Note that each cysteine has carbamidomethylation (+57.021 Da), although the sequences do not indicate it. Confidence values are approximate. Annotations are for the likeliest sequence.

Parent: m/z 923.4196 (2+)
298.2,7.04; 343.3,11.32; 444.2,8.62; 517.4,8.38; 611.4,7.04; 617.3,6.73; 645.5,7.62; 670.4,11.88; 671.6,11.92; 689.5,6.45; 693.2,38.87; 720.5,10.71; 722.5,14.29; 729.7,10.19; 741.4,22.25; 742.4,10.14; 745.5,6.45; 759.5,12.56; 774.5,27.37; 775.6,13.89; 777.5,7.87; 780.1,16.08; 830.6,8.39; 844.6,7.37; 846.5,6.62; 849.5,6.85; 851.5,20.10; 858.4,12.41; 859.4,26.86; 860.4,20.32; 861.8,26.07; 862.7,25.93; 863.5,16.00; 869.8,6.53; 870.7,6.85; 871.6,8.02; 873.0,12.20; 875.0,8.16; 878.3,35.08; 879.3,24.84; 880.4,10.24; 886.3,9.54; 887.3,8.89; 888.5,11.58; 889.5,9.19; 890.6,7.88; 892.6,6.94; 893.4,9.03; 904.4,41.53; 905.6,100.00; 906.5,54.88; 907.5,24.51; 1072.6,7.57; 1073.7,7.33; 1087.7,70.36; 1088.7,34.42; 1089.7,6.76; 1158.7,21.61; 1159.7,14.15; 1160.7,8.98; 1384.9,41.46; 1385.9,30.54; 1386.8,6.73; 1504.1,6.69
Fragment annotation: -
Hits: none found
Observed mass: 1844.825 Da

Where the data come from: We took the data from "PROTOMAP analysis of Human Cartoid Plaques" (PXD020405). Organism: Homo sapiens. Sample details: material: carotid atherosclerotic plaque tissue; clinical group: carotid atherosclerosis; method: SDS-PAGE in-gel tryptic digest, label-free LC-MS/MS; fraction: gel band 6. Proteins were subjected to digestion with trypsin. Fragmentation was done with CID. Expect fragment mass errors of up to 0.5 m/z.